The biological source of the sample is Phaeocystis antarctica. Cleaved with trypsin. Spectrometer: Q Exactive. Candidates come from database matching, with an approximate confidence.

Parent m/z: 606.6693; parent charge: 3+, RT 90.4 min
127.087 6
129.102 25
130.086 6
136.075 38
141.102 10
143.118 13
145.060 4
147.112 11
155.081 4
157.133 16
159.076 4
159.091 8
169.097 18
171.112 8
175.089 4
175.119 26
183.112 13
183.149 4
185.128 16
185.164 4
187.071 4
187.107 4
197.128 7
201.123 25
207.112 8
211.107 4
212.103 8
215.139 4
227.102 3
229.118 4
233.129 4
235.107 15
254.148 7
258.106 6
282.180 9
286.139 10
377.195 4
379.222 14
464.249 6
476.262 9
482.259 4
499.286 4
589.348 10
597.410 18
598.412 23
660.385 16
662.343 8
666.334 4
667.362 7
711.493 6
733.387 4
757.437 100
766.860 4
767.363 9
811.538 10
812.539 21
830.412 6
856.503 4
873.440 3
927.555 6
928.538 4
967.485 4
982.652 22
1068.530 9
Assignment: YAVASGLAASAVPALVMAR
Posterior probability: 99%
Modifications: none
Calculated mass: 1816.9869 Da
Precursor error: -0.5 ppm
Bond coverage: 10 of 18
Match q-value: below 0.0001
From protein: Large ribosomal subunit protein uL4 C-terminal domain-containing protein (PANT1444_LOCUS7470, A0A7S0EDW9)
Protein positions: 120-138
Species: Phaeocystis antarctica
Neutral mass: 1816.986 Da
Assigned peaks:
127.087 6 ?
129.102 25 ?
130.086 6 ?
136.075 38 immonium Y
141.102 10 ?
143.118 13 ?
145.060 4 ?
147.112 11 ?
155.081 4 ?
157.133 16 ?
159.076 4 ?
159.091 8 ?
169.097 18 ?
171.112 8 ?
175.089 4 ?
175.119 26 y1
183.112 13 ?
183.149 4 ?
185.128 16 ?
185.164 4 ?
187.071 4 ?
187.107 4 ?
197.128 7 ?
201.123 25 ?
207.112 8 a2
211.107 4 ?
212.103 8 ?
215.139 4 ?
227.102 3 ?
229.118 4 ?
233.129 4 ?
235.107 15 b2
254.148 7 ?
258.106 6 ?
282.180 9 internal-PAL
286.139 10 ?
377.195 4 y3
379.222 14 y7 2+
464.249 6 ?
476.262 9 y4
482.259 4 ?
499.286 4 ?
589.348 10 y5
597.410 18 ?
598.412 23 ?
660.385 16 y6
662.343 8 b7
666.334 4 ?
667.362 7 ?
711.493 6 ?
733.387 4 b8
757.437 100 y7
766.860 4 ?
767.363 9 ?
811.538 10 ?
812.539 21 ?
830.412 6 ?
856.503 4 y8
873.440 3 b10-H2O
927.555 6 ?
928.538 4 ?
967.485 4 ?
982.652 22 ?
1068.530 9 ?